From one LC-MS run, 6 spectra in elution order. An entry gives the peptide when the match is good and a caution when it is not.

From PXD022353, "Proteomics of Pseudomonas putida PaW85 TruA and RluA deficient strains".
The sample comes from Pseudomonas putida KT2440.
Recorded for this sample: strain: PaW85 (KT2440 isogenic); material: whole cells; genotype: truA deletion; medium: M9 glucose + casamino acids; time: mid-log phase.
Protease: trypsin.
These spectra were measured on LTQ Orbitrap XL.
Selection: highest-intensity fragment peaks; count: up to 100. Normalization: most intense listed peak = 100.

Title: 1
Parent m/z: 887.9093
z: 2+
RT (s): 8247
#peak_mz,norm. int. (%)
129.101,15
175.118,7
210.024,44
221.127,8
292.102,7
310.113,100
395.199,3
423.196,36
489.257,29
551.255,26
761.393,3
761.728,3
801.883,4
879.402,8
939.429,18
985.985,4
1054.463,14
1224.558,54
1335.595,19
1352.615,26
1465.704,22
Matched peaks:
m/z 175.118: y1
m/z 292.102: b3-H2O
m/z 310.113: b3
m/z 395.199: a4
m/z 423.196: b4
m/z 489.257: y3
m/z 551.255: b5
m/z 801.883: y13^2
m/z 879.402: precursor-NH3^2
m/z 939.429: y7
m/z 1054.463: y8
m/z 1224.558: y10
m/z 1335.595: y11-NH3
m/z 1352.615: y11
m/z 1465.704: y12
Leading candidate: DGHLQGLDATYDWQR
Certainty: 99%
Modified residues: none; Bond coverage: 8 of 14; Protein match: Glycosyl transferase, group 2 family protein (PP_1793, Q88LY3)

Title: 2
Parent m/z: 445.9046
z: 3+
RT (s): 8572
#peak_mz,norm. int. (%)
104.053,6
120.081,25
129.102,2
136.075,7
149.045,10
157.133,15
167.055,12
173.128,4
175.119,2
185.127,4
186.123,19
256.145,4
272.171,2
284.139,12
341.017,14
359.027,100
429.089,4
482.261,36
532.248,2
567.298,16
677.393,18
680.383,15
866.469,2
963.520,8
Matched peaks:
m/z 104.053: immonium M
m/z 157.133: a2
m/z 175.119: y1
m/z 185.127: b2
m/z 272.171: y2
m/z 482.261: y8^2
m/z 567.298: y5
m/z 680.383: y6
m/z 866.469: y7
m/z 963.520: y8
Leading candidate: IAGMPWLGHTPR
Certainty: 99%
Modified residues: none; Bond coverage: 7 of 11; Protein match: AAA+ ATPase domain-containing protein (PP_1372, Q88N44)

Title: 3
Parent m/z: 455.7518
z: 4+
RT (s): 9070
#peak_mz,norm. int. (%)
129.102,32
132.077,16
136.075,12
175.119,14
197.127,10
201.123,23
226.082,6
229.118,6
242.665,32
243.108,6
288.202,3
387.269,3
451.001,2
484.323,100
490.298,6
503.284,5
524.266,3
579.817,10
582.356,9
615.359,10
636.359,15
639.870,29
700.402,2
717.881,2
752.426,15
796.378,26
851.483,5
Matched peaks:
m/z 175.119: y1
m/z 197.127: internal-PV
m/z 201.123: internal-DL-CO
m/z 226.082: b2-NH3
m/z 229.118: internal-DL
m/z 242.665: y4^2
m/z 243.108: b2
m/z 288.202: y2
m/z 387.269: y3
m/z 484.323: y4
m/z 490.298: y8^2
m/z 582.356: y10^2
m/z 615.359: y5
m/z 639.870: y11^2
m/z 752.426: y6
m/z 851.483: y7
Leading candidate: NQADLDALKVHMPVIR
Certainty: 50%
Other possibilities: NQADIDALKVHMPVIR [50%]
Leucine and isoleucine cannot be told apart here.

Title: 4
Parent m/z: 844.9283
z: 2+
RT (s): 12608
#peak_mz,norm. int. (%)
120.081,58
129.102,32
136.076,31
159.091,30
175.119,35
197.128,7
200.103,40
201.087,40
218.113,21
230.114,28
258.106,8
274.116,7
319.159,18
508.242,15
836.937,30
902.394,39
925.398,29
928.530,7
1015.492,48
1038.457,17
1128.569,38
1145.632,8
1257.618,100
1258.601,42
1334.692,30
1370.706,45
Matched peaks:
m/z 200.103: y2-H2O
m/z 201.087: y2-NH3
m/z 218.113: y2
m/z 230.114: internal-TQ
m/z 319.159: y3
m/z 508.242: b9^2
m/z 902.394: b8
m/z 1015.492: b9
m/z 1128.569: b10
m/z 1257.618: b11
m/z 1370.706: b12
Leading candidate: MAREELGDLLELTQA
Certainty: 90%
Modified residues: none; Bond coverage: 6 of 14; Protein match: Uncharacterized protein (PP_0021, Q88RV8)

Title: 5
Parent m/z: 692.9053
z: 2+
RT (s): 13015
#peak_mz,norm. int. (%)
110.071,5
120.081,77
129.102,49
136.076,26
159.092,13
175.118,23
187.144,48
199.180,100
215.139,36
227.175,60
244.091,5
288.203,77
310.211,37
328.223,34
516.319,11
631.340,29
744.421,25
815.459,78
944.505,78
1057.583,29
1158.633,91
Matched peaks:
m/z 175.118: y1
m/z 187.144: internal-LT-CO
m/z 199.180: a2
m/z 215.139: internal-LT
m/z 227.175: b2
m/z 288.203: y2
m/z 310.211: b3-H2O
m/z 328.223: b3
m/z 516.319: y4
m/z 631.340: y5
m/z 744.421: y6
m/z 815.459: y7
m/z 944.505: y8
m/z 1057.583: y9
m/z 1158.633: y10
Leading candidate: ILTLEAIDLDLR
Certainty: 99%
Modified residues: none; Bond coverage: 9 of 11; Protein match: DNA-binding transcriptional dual regulator (NO) (norR, Q88PP1)

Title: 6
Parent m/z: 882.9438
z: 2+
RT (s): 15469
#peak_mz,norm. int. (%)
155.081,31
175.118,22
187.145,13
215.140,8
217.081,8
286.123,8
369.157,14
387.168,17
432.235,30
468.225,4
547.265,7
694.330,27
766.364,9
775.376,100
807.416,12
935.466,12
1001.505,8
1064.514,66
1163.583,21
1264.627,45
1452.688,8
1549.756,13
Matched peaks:
m/z 155.081: internal-PG
m/z 175.118: y1
m/z 187.145: a2
m/z 215.140: b2
m/z 286.123: internal-PGM
m/z 387.168: internal-TPGM
m/z 432.235: y3
m/z 547.265: y4
m/z 694.330: y5
m/z 766.364: y13-H2O^2
m/z 775.376: y13^2
m/z 807.416: y6
m/z 935.466: y7
m/z 1064.514: y8
m/z 1163.583: y9
m/z 1264.627: y10
m/z 1452.688: y12
m/z 1549.756: y13
Leading candidate: LTPGMTVEQLFDAWR picked at isotope +1
Certainty: 90%
Modified residues: none; Bond coverage: 11 of 14